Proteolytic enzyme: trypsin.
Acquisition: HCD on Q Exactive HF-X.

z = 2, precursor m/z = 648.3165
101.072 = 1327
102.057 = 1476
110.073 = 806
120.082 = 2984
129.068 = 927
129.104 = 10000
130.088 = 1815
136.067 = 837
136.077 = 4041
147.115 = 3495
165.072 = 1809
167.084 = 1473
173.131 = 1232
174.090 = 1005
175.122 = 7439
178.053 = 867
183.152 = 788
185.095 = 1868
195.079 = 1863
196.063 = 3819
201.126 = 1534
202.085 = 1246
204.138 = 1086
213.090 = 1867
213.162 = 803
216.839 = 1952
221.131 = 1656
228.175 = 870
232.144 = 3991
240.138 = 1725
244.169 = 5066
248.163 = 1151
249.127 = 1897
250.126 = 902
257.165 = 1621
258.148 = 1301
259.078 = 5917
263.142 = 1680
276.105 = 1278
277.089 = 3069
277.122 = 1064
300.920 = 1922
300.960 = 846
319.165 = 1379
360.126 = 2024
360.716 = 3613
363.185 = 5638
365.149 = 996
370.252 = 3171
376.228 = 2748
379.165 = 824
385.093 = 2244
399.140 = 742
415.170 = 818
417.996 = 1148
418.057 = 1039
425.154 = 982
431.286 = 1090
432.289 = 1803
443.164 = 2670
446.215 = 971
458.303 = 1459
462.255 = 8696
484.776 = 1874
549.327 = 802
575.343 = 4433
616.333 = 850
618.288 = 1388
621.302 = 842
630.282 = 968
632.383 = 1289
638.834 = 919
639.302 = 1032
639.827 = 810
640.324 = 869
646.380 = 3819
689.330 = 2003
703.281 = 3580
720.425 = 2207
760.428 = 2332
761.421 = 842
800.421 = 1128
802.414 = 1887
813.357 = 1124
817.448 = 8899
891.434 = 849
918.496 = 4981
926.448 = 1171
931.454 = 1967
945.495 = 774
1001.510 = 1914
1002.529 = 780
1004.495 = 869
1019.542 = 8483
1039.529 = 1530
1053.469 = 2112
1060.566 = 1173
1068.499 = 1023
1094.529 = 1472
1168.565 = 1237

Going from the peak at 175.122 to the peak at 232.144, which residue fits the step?
Observed 57.022, residue mass 57.021, matched to glycine (G).

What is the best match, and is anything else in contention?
{"EM[Oxidation]TTGNAIVMGR": "99%"}

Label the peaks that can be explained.
- 175.12: y1
- 232.14: y2
- 363.19: y3
- 462.26: y4
- 575.34: y5
- 646.38: y6
- 760.43: y7
- 817.45: y8
- 918.50: y9
- 1019.54: y10
- 277.09: b2
- 800.42: y8-NH3
- 1002.53: y10-NH3
- 213.09: b2-CH4SO
- 259.08: b2-H2O
- 360.13: b3-H2O
- 703.28: b7-H2O
- 102.06: a1

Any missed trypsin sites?
None present.

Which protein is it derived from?
Dihydrofolate reductase (RAK27_17775, A0AAW9JY69, Carnobacterium maltaromaticum), residues 33 to 44.